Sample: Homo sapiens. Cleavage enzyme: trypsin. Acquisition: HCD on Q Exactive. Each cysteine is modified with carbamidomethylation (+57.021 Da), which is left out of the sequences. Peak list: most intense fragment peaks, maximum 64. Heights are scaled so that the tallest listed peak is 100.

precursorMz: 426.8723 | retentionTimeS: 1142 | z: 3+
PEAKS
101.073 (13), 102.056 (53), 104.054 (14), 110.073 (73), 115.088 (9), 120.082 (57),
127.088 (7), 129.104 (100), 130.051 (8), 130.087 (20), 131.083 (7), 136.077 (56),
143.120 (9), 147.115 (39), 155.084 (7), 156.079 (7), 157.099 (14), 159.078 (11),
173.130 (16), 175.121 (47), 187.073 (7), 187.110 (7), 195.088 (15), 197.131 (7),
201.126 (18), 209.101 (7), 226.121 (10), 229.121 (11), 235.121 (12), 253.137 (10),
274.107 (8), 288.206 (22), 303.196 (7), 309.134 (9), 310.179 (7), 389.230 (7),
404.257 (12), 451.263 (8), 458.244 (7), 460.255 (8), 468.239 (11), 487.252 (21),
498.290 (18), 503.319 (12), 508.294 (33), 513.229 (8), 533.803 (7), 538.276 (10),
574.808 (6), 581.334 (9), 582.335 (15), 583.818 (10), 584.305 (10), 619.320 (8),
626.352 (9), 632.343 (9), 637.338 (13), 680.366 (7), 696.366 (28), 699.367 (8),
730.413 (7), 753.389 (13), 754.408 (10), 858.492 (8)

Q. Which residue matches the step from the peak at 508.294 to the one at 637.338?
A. The residue mass of glutamate (E) is 129.043, which matches the gap of 129.044.

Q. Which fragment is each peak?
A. [(175.121, "y1 +R"), (288.206, "y2 +I"), (508.294, "y4 +GY"), (637.338, "y5 +E"), (195.088, "b2 +GH"), (309.134, "b3 +N"), (513.229, "b5 +FG"), (102.056, "imm(E)"), (110.073, "imm(H)"), (120.082, "imm(F)"), (136.077, "imm(Y)")]

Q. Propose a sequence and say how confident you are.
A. GHNFGEEGYIR
Assignment confidence: very high

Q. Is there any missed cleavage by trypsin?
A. Count: 0.

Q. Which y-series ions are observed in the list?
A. y1, y2, y4 and y5.

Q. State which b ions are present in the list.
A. b2, b3 and b5.